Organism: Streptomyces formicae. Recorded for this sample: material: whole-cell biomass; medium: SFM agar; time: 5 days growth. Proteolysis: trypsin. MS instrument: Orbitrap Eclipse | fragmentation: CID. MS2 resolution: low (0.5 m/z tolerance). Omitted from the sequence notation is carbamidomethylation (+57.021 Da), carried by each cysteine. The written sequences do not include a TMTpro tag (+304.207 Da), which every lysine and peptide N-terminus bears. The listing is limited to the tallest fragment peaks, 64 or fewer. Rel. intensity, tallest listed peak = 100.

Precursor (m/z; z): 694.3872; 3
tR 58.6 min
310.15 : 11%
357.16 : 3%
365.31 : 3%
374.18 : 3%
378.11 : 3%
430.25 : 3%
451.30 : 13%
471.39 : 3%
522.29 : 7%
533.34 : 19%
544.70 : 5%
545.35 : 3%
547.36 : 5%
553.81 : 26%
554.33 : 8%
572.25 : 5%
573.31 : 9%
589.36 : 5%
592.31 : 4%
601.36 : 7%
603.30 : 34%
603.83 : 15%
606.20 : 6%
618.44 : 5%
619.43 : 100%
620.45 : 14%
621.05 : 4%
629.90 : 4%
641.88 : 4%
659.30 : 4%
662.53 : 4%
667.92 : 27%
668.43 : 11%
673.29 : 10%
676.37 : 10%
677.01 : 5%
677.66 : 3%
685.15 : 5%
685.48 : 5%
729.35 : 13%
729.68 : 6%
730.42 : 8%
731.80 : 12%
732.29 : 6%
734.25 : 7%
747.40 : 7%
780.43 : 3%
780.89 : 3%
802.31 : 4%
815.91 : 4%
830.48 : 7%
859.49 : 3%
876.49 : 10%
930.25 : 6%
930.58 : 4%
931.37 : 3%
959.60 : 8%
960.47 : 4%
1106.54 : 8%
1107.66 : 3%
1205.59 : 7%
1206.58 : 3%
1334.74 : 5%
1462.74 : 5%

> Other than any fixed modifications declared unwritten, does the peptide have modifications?
Yep: oxidation on M7.

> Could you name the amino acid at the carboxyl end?
Lysine, symbol K.

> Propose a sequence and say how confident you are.
EVPVTEM[+15.9949]VEQPAK, 0.99

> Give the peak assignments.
[(310.15, "y3++"), (374.18, "y4++"), (451.30, "y1"), (471.39, "b6-H2O++"), (522.29, "y2"), (533.34, "b2"), (553.81, "b7++"), (601.36, "y3-H2O"), (603.30, "b8++"), (619.43, "y3"), (620.45, "y3 13C"), (667.92, "b9++ or y9-H2O++"), (677.01, "y9++"), (729.35, "b4"), (731.80, "b10++"), (747.40, "y4"), (780.43, "b11++"), (830.48, "b5"), (859.49, "y5-NH3"), (876.49, "y5"), (959.60, "b6"), (960.47, "b6 13C"), (1106.54, "b7"), (1107.66, "b7 13C"), (1205.59, "b8"), (1206.58, "b8 13C"), (1334.74, "b9"), (1462.74, "b10")]